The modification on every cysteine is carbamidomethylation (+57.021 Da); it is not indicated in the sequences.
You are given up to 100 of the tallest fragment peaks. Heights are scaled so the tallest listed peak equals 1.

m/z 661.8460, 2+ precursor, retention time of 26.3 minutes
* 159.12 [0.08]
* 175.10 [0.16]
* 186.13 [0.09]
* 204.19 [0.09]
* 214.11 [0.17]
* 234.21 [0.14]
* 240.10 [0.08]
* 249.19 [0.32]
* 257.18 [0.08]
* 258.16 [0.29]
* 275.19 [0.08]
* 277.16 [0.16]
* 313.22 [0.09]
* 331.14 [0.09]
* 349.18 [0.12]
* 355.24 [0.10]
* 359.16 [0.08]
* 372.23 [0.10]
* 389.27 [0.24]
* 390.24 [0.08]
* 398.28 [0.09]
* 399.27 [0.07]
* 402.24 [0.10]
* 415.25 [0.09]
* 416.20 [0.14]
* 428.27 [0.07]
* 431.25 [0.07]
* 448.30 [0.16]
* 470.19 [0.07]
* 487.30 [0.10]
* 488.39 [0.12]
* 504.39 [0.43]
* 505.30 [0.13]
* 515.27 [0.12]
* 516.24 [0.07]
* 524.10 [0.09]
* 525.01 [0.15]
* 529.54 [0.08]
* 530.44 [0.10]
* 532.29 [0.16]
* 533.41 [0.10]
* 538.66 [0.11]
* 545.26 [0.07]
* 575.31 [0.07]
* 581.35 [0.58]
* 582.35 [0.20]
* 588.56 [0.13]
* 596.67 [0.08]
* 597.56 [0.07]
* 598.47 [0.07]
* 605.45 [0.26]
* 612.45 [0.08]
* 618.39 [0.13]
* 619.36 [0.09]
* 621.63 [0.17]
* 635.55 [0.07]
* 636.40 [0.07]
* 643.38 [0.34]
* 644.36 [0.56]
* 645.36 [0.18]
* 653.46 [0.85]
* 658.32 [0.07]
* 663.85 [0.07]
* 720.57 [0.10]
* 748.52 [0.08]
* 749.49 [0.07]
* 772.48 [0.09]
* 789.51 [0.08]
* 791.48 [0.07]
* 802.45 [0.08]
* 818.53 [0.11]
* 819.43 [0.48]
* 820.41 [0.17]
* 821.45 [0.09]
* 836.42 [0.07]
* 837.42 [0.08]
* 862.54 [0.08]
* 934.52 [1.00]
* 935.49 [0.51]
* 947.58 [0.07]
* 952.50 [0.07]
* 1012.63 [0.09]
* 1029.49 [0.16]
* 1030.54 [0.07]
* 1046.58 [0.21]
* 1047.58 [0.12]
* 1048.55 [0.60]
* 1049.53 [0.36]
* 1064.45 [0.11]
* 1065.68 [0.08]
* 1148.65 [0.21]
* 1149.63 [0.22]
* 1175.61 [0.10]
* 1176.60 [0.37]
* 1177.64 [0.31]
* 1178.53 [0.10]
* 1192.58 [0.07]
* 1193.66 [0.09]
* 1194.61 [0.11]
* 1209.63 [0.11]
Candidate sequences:
1) IYARPFADNQK: near certain
Molecular formula: C60H91N17O17 | Theoretical neutral mass: 1321.6779 Da | Mass error: -0.3 ppm | Backbone bonds with an ion: 8 of 10 | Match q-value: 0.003 | Measured neutral mass: 1321.677 Da | Residues the ladder does not order: P5-F6, A7-D8
Peak annotations:
249.19 a2
257.18 y2-H2O
258.16 y2-NH3
275.19 y2
277.16 b2
372.23 y3-NH3
389.27 y3
390.24 y3 isotope
487.30 b4-NH3 or y4-NH3
488.39 y8^2+
504.39 b4 or y4
575.31 y5
605.45 y10^2+
748.52 b6
791.48 a7
819.43 y7
820.41 y7 isotope
934.52 b8
935.49 b8 isotope
1046.58 y9
1047.58 y9 isotope
1048.55 b9
1049.53 b9 isotope
1148.65 a10
1176.60 b10
1177.64 b10 isotope
1192.58 y10-NH3
1209.63 y10

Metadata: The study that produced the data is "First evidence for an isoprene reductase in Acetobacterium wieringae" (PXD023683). Sample details: organism: enrichment culture (Acetobacterium wieringae and Comamonas sp.); material: cells; medium: H2/bicarbonate minimal medium; treatment: isoprene; time: 10 days. The protease here was trypsin. Peptides were fragmented with HCD and the spectra were recorded on Orbitrap Fusion Lumos. Fragment masses are of low resolution, good to about 0.5 m/z.